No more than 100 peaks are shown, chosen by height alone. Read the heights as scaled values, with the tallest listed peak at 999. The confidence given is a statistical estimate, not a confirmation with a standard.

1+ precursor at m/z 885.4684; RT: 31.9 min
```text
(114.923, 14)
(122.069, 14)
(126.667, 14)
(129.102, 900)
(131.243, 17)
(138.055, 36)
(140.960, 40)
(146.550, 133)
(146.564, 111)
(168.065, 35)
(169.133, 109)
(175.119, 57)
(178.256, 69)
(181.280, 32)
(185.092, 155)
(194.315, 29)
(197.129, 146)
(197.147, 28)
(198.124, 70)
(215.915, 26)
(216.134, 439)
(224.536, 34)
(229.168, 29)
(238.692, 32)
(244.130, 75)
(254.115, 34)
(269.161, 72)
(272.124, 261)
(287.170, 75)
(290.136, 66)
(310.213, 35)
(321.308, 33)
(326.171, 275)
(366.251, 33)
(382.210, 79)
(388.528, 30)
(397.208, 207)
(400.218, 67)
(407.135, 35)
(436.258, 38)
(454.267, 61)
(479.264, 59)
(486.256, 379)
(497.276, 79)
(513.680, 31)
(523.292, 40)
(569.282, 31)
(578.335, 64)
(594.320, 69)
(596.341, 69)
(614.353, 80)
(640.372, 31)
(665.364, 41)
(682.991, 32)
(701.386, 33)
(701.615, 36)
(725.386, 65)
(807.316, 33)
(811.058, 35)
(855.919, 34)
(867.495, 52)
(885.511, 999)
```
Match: (+42.01)-AASKPVEAA
Confidence: 0.99
Mods: acetylation on the N-terminus
Molecular formula: C38H64N10O14
Calculated monoisotopic mass: 884.4603 Da
Mass error: +0.9 ppm
Intensity explained: 35%
Cleavages seen: 6 of 8
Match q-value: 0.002
Protein: Mitochondrial import receptor subunit TOM70 (TOMM70, O94826)
Location: 2-10
Organism: Homo sapiens
Fragment assignments:
  185.09 b2
  244.13 a3
  269.16 ASK-18 internal
  272.12 b3
  287.17 ASK internal
  290.14 y3
  326.17 PVE internal
  382.21 b4-18
  397.21 PVEA internal
  400.22 b4
  454.27 KPVE internal
  479.26 b5-18
  486.26 y5
  497.28 b5
  578.34 b6-18
  596.34 b6
  614.35 y6
  701.39 y7
  725.39 b7

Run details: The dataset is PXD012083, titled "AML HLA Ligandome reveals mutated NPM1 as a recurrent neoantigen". Organism(s): Homo sapiens. Recorded for this sample: clinical group: acute myeloid leukemia; extract: HLA-bound peptides (immunoprecipitation). The peptides under study were measured in the absence of a protease digestion step. Ion dissociation was performed by HCD.